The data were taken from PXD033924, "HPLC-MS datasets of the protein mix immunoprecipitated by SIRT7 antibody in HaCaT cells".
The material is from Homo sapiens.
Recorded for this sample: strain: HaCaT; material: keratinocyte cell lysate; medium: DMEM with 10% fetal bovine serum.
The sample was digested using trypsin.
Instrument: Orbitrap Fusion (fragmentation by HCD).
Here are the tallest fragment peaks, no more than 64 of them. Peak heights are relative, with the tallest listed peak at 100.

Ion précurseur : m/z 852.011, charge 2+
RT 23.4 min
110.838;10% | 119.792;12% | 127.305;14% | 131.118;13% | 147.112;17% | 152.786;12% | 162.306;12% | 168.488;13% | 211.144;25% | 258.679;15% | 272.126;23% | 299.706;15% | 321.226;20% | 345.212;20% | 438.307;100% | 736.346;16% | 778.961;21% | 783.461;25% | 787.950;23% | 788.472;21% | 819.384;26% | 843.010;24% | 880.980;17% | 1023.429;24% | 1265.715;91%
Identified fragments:
147.112 → y1
783.461 → y7
1265.715 → y11
787.950 → y14^2
438.307 → b4
778.961 → b14^2
321.226 → b3-H2O
843.010 → precursor-H2O^2
211.144 → internal PI
Peptide: KPIVPQKEPSPLLEK
Certainty: 90%
Modified residues: none; Formula: C79H135N19O22; Calculated mass: 1702.0029 Da; Intensity explained: 57%; Backbone bonds with an ion: 4 of 14; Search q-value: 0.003; Source protein: Protein polybromo-1 (PBRM1, Q86U86); Measured neutral mass: 1702.007 Da